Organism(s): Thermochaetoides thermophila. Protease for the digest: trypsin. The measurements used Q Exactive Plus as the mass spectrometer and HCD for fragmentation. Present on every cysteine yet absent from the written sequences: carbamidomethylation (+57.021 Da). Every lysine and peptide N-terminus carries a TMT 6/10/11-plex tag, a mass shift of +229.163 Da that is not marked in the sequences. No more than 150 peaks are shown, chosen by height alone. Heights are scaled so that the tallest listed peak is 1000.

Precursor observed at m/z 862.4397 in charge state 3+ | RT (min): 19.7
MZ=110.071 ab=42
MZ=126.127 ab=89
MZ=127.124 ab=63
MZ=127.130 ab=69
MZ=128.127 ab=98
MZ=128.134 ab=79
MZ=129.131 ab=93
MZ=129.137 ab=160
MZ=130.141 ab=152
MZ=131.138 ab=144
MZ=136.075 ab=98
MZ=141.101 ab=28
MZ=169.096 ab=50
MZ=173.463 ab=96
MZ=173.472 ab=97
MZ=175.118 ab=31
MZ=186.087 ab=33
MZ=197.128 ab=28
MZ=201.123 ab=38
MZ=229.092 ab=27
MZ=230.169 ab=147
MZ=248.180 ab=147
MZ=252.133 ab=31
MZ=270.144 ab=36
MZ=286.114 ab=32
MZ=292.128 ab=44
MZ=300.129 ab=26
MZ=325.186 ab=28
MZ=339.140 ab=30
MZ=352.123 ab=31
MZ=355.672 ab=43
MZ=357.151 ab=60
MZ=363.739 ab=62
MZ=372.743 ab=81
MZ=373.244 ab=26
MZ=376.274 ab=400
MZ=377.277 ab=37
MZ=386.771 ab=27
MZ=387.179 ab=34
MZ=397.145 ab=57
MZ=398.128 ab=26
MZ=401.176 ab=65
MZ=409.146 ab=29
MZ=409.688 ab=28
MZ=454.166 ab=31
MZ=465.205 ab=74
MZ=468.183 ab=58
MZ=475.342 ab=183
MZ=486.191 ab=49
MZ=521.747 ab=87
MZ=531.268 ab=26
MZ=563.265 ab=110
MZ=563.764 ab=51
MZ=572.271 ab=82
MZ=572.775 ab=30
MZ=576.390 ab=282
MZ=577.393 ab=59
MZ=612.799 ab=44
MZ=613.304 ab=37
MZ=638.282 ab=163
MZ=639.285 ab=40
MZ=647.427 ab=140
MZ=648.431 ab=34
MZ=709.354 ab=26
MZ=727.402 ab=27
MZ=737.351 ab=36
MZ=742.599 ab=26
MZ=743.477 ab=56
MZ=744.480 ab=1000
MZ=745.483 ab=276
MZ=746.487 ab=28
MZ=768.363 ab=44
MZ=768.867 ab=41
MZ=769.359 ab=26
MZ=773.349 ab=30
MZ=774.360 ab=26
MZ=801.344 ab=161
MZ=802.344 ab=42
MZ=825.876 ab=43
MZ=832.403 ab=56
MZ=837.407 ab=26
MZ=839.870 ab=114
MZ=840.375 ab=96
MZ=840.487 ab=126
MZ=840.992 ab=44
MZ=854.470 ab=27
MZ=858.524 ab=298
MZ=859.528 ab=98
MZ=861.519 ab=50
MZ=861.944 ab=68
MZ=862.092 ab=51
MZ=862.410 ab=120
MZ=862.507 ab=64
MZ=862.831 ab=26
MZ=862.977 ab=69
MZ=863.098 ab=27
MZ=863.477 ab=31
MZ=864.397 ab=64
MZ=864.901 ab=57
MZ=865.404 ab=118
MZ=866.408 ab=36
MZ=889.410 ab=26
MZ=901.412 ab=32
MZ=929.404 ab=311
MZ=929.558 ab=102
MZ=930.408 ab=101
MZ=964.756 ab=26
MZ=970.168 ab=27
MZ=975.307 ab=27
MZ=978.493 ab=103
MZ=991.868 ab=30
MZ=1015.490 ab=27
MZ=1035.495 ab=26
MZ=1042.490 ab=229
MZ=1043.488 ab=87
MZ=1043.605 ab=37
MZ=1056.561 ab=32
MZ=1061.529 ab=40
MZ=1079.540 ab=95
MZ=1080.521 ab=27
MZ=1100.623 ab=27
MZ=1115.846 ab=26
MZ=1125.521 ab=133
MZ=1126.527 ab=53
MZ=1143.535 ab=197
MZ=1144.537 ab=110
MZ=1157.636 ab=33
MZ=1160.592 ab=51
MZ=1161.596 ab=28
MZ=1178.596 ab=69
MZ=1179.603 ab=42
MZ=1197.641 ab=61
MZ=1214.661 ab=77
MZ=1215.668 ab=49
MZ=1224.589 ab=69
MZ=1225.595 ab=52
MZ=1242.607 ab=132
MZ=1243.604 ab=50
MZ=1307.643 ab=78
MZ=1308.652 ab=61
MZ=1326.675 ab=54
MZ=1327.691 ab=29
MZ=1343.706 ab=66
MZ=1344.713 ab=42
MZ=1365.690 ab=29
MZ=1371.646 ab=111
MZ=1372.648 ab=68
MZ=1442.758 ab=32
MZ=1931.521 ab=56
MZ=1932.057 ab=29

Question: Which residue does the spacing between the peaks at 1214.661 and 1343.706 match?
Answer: The interval measures 129.045 and matches glutamate (E), residue mass 129.043.

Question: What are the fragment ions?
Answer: y1 (376.274), y2 (475.342), y3 (576.390), y4 (647.427), y5 (744.480), y5^2 (372.743), y6 (858.524), y7 (929.558), y8 (1043.605), y9 (1100.623), y10 (1157.636), y11 (1214.661), y12 (1343.706), b3 (638.282), b4 (801.344), b5 (929.404), b6 (1042.490), b7 (1143.535), b8 (1242.607), b9 (1371.646), y5-18^2 (363.739), y11-17 (1197.641), y12-17 (1326.675), b4-64 (737.351), b5-64 (865.404), b6-64 (978.493), b7-64 (1079.540), b7-18 (1125.521), b8-64 (1178.596), b8-18 (1224.589), b9-64 (1307.643), a4 (773.349), a5 (901.412), internal PA-28 (141.101), internal PA (169.096), internal NA (186.087), internal TV (201.123), internal GGN (229.092), internal PAT-18 (252.133), internal PAT (270.144), internal GGGN (286.114), internal YQ (292.128), internal NAN (300.129), internal GNAN (357.151), Imm-Y (136.075), cleaved tag (230.169), reporter (126.127), reporter (127.124), reporter (127.130), reporter (128.127), reporter (128.134), reporter (129.131), reporter (129.137), reporter (130.141), reporter (131.138), y5^2 M+1 (373.244), y1 M+1 (377.277), y3 M+1 (577.393), b3 M+1 (639.285), y4 M+1 (648.431), y5 M+1 (745.483), y5 M+2 (746.487), b4 M+1 (802.344), y6 M+1 (859.528), b5-64 M+1 (866.408), b5 M+1 (930.408), b6 M+1 (1043.488), b7-18 M+1 (1126.527), b7 M+1 (1144.537), b8-64 M+1 (1179.603), y11 M+1 (1215.668), b8-18 M+1 (1225.595), b8 M+1 (1243.604), b9-64 M+1 (1308.652), y12 M+1 (1344.713), b9 M+1 (1372.648)

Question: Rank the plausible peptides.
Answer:
- M[+15.9949]TCYQLTVEGGGNANPATVK (99%)

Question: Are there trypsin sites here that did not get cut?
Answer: No missed cleavages.